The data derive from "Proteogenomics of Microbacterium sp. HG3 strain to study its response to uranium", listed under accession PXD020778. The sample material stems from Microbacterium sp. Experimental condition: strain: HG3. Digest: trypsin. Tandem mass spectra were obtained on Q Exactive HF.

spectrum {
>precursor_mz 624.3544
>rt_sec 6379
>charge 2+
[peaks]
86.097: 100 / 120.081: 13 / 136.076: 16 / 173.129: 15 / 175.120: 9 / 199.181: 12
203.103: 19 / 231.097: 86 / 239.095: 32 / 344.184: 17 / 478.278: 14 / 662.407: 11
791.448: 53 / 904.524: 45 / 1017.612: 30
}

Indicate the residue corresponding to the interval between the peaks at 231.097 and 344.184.
Measured gap 113.087 versus residue mass 113.084: a match to leucine or isoleucine (L/I).

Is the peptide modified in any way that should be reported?
No, there is none to report.

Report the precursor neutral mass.
1246.694 Da, i.e. (m/z − 1.00728) × 2.

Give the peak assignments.
86.10 is imm(L/I); 120.08 is imm(F); 175.12 is y1; 203.10 is a2; 231.10 is b2; 344.18 is b3; 478.28 is y4; 662.41 is y6; 791.45 is y7; 904.52 is y8; 1017.61 is y9

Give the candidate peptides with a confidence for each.
TELIEALFGVR (high)